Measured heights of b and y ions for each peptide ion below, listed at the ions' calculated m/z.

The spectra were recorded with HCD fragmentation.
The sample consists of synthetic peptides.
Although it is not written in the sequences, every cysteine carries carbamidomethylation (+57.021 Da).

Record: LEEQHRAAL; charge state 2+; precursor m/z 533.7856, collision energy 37
132.102; 12 [y1]
203.139; 7 [y2]
243.134; 66 [b2]
284.172; 4 [y5++]
372.177; 7 [b3]
397.201; 21 [b6++]
412.722; 6 [y7++]
430.277; 42 [y4]
432.720; 10 [b7++]
468.238; 26 [b8++]
477.244; 21 [y8++]
567.336; 78 [y5]
695.395; 54 [y6]
824.437; 100 [y7]
935.469; 8 [b8]
953.480; 53 [y8]

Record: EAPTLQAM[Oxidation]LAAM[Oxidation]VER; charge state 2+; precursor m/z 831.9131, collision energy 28
175.119; 8 [y1]
201.087; 4 [b2]
298.140; 1 [b3]
304.162; 7 [y2]
399.187; 5 [b4]
403.230; 8 [y3]
512.271; 9 [b5]
550.265; 9 [y4]
576.281; 2 [y10++]
621.302; 20 [y5]
632.823; 7 [y11++]
640.330; 6 [b6]
683.347; 1 [y12++]
692.340; 24 [y6]
711.367; 3 [b7]
731.873; 100 [y13++]
767.392; 4 [y14++]
805.424; 16 [y7]
858.403; 2 [b8]
952.459; 18 [y8]
971.487; 2 [b9]
1023.496; 39 [y9]
1042.524; 1 [b10]
1151.555; 32 [y10]
1264.639; 7 [y11]
1365.687; 4 [y12]
1462.739; 2 [y13]

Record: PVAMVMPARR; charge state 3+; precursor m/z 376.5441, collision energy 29
175.119; 29 [y1]
197.128; 11 [b2]
250.159; 12 [y4++]
268.166; 4 [b3]
315.679; 10 [y5++]
365.213; 11 [y6++]
399.206; 3 [b4]
430.733; 21 [y7++]
466.252; 100 [y8++]
499.310; 26 [y4]
515.786; 71 [y9++]
630.350; 11 [y5]
729.419; 8 [y6]
860.459; 2 [y7]
931.496; 2 [y8]

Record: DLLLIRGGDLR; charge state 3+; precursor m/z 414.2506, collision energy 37
175.119; 24 [y1]
229.118; 12 [b2]
288.203; 100 [y2]
337.191; 2 [y6++]
342.202; 1 [b3]
393.733; 3 [y7++]
450.275; 11 [y8++]
506.817; 12 [y9++]
517.273; 8 [y5]
838.515; 2 [b8]

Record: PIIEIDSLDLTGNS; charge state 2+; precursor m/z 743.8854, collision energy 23
106.050; 2 [y1]
211.144; 31 [b2]
220.093; 50 [y2]
277.114; 45 [y3]
324.228; 22 [b3]
378.162; 78 [y4]
453.271; 38 [b4]
491.246; 22 [y5]
566.355; 48 [b5]
606.273; 13 [y6]
681.382; 36 [b6]
719.357; 7 [y7]
768.414; 22 [b7]
806.389; 6 [y8]
881.498; 24 [b8]
921.416; 7 [y9]
996.525; 100 [b9]
1034.500; 4 [y10]
1109.609; 67 [b10]
1163.543; 5 [y11]
1210.656; 45 [b11]
1267.678; 18 [b12]
1276.627; 2 [y12]

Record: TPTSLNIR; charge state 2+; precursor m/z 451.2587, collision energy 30
175.119; 7 [y1]
199.108; 28 [b2]
288.203; 3 [y2]
300.155; 3 [b3]
352.208; 2 [y6++]
387.187; 1 [b4]
400.735; 83 [y7++]
402.246; 14 [y3]
515.330; 21 [y4]
602.362; 66 [y5]
703.410; 100 [y6]
800.462; 16 [y7]

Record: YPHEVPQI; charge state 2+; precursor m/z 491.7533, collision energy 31
132.102; 29 [y1]
260.160; 6 [y2]
261.123; 4 [b2]
313.650; 6 [b5++]
357.213; 15 [y3]
362.177; 11 [b6++]
398.182; 9 [b3]
426.206; 4 [b7++]
456.282; 1 [y4]
527.225; 35 [b4]
626.293; 100 [b5]
723.346; 13 [b6]
851.405; 17 [b7]

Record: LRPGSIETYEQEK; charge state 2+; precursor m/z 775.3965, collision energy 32
147.113; 55 [y1]
270.192; 56 [b2]
276.155; 43 [y2]
377.216; 5 [b7++]
404.214; 23 [y3]
427.740; 13 [b8++]
509.272; 11 [b9++]
511.299; 6 [b5]
533.257; 20 [y4]
573.793; 13 [b10++]
624.383; 14 [b6]
637.822; 10 [b11++]
640.804; 18 [y11++]
696.320; 14 [y5]
702.344; 10 [b12++]
718.854; 4 [y12++]
753.425; 44 [b7]
797.368; 18 [y6]
854.473; 44 [b8]
926.410; 9 [y7]
1017.536; 46 [b9]
1039.494; 4 [y8]
1126.526; 3 [y9]
1146.579; 100 [b10]
1183.548; 4 [y10]
1274.638; 52 [b11]
1280.600; 46 [y11]
1403.680; 39 [b12]